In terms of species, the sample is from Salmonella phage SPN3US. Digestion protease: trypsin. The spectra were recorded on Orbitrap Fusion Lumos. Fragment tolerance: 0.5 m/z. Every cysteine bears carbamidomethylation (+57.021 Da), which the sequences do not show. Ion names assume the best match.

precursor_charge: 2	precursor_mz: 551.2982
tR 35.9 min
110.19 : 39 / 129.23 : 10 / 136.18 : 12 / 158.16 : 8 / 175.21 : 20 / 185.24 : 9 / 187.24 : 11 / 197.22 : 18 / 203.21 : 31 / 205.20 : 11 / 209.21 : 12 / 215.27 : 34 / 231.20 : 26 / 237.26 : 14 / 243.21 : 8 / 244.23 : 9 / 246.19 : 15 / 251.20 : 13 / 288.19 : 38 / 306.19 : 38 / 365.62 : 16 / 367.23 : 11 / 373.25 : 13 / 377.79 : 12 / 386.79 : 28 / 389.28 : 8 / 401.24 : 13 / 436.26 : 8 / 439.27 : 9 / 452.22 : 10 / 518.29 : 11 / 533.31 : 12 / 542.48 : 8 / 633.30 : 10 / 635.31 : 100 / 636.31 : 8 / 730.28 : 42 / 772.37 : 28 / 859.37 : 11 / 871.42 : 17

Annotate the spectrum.
175.21 -> y(1) +R; 635.31 -> y(5); 772.37 -> y(6) +H; 386.79 -> y(6) 2+; 871.42 -> y(7) +V; 436.26 -> y(7) 2+; 231.20 -> b(2) +MV; 377.79 -> y(6)-H2O 2+; 203.21 -> a(2); 542.48 -> parent-H2O 2+; 110.19 -> imm(H); 136.18 -> imm(Y); 636.31 -> y(5) iso1

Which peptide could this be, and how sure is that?
MVVHPYTVR, 99%

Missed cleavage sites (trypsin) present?
None present.